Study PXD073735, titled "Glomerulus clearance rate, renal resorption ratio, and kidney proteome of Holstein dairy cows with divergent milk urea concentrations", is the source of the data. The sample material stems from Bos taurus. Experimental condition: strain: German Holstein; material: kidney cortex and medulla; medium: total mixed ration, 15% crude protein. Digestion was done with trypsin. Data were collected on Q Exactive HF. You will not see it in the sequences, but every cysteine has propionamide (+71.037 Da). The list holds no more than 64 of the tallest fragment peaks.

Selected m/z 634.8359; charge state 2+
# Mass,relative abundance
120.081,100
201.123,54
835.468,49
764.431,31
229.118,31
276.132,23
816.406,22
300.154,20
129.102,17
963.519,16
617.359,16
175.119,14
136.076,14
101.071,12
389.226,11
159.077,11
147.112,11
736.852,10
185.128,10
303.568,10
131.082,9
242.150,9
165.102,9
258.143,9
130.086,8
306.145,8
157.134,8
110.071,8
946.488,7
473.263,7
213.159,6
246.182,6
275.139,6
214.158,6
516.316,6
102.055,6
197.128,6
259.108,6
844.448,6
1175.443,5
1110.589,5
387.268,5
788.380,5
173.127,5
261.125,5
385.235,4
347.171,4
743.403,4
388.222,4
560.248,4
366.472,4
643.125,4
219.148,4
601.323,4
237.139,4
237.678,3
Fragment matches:
101.07	imm Q
102.06	imm E
120.08	imm F
131.08	a2+
159.08	b2+
175.12	y1+
201.12	EV-CO internal
213.16	VL internal
229.12	EV internal
276.13	FQ internal
306.15	b3+
347.17	AFQ internal
387.27	y3+
473.26	y8-H2O++
516.32	y4+
617.36	y5+
764.43	y6+
835.47	y7+
946.49	y8-NH3+
963.52	y8+
1110.59	y9+
Putative peptide: SAFQAFTEVLR
Conf.: almost certain, 99%
Other possibilities: nothing close
Modifications: none
Molecular formula: C58H89N15O17
Calculated mass: 1267.6561 Da
Mass error: +0.9 ppm
Explained intensity: 61%
Backbone bonds with an ion: 8 of 10
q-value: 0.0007
From protein: GTP-binding protein 8 (GTPBP8, Q0P5E7)
Location: 28-38
Organism: Bos taurus
Specificity: one end was not made by the enzyme